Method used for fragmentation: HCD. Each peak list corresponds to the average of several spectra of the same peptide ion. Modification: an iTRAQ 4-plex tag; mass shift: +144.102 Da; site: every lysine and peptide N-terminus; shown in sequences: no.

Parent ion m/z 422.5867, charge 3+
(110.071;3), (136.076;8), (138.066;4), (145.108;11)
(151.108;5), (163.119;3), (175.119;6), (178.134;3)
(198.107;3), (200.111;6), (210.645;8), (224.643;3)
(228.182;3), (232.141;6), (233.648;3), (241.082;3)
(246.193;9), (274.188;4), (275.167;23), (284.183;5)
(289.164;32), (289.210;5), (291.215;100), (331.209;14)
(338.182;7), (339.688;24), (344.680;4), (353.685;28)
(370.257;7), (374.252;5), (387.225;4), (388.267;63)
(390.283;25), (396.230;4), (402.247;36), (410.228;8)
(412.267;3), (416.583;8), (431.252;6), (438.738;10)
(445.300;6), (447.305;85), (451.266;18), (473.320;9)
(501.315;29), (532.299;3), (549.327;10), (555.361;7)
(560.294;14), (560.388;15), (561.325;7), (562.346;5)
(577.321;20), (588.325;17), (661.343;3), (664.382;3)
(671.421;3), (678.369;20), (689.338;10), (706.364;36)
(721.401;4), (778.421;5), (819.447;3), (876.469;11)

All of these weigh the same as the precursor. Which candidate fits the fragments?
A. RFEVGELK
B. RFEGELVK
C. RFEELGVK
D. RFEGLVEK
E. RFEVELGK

The answer is C, RFEELGVK. How many b and y ions does each candidate match? 5 for A, 8 for B, 14 for C, 5 for D and 5 for E.

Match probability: 99%
Labelled peaks:
145.108 → tag ion
151.108 → b1++
224.643 → b2++
274.188 → y1-NH3
289.164 → b3++
291.215 → y1
344.680 → b4-H2O++
353.685 → b4++
390.283 → y2
410.228 → b5++
416.583 → prec-H2O+++
431.252 → b2-NH3
438.738 → b6++
447.305 → y3
549.327 → a3
560.294 → b3-NH3
560.388 → y4
577.321 → b3
671.421 → y5-H2O
678.369 → a4
689.338 → b4-NH3
706.364 → b4
819.447 → b5
876.469 → b6